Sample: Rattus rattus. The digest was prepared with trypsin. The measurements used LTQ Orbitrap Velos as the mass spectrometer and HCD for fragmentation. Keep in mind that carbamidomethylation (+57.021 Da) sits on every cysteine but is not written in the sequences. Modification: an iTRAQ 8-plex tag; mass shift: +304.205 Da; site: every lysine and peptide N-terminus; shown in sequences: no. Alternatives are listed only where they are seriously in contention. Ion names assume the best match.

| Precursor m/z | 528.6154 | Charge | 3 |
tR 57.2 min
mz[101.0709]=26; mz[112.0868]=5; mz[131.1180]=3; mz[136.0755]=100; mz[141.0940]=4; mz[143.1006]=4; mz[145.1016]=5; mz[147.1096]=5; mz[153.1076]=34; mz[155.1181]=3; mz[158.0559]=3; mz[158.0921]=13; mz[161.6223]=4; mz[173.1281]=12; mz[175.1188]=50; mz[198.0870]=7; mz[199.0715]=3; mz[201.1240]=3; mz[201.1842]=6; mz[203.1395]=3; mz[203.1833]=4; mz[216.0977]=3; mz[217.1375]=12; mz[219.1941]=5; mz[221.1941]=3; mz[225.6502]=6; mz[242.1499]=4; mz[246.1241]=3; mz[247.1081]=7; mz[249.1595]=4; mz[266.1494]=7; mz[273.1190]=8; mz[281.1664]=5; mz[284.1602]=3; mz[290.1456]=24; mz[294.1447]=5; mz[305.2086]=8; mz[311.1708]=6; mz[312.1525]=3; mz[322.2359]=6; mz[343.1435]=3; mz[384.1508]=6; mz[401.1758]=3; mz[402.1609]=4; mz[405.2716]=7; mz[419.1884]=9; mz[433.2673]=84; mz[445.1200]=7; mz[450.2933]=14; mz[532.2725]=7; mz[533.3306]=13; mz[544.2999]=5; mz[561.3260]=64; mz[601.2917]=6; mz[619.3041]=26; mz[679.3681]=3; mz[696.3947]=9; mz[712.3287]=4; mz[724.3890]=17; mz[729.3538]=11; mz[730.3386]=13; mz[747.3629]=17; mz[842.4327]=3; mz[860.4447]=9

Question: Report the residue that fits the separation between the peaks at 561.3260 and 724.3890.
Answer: The separation is 163.0630, consistent with tyrosine (Y) at residue mass 163.0633.

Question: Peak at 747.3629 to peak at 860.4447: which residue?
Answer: The residue mass of leucine or isoleucine (L/I) is 113.0841, which matches the gap of 113.0818.

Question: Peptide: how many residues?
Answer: The peptide has 10 residues.

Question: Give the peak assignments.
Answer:
175.1188	y1
290.1456	y2
419.1884	y3
532.2725	y4
619.3041	y5
747.3629	y6
860.4447	y7
433.2673	b1
561.3260	b2
724.3890	b3
158.0921	y1-NH3
273.1190	y2-NH3
401.1758	y3-H2O
402.1609	y3-NH3
601.2917	y5-H2O
729.3538	y6-H2O
730.3386	y6-NH3
842.4327	y7-H2O
544.2999	b2-NH3
405.2716	a1
533.3306	a2
696.3947	a3
173.1281	internal-SI-CO
198.0870	internal-QS-H2O
201.1240	internal-SI
216.0977	internal-QS
242.1499	internal-LQ
101.0709	imm(Q)
112.0868	imm(R-NH3)
136.0755	imm(Y)
305.2086	tag ion

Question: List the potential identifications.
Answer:
1. QQYLQSIEDR (prob. 99%)